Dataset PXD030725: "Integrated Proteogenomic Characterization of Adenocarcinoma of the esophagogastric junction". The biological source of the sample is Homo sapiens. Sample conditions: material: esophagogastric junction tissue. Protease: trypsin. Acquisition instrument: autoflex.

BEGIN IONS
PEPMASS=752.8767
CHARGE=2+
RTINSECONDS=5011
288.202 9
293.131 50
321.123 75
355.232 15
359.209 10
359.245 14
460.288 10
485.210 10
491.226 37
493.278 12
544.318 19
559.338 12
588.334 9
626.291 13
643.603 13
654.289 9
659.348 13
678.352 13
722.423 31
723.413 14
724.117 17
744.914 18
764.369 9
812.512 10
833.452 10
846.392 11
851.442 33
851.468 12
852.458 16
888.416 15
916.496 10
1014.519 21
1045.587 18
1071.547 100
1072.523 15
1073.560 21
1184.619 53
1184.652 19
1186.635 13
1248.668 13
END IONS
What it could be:
1) [Delta:H(2)C(2)]-MYLGYEYVTAIR - 0.90
Calculated monoisotopic mass: 1503.7432 Da
Precursor mass error: -2.9 ppm
Cleavages seen: 8 of 11
Source protein: Serotransferrin (TF, P02787)
Residues: 332-343
Species: Homo sapiens
Measured neutral mass: 1503.739 Da
Residues whose order the peaks leave open: M1-Y2, Y7-V8, I11-R12
Peak labels:
1071.547  y9
321.123  b2
1184.619  y10
293.131  a2
491.226  b4
722.423  y6
1014.519  y8
359.245  y3
851.468  y7
833.452  y7-H2O
460.288  y4
288.202  y2
654.289  b5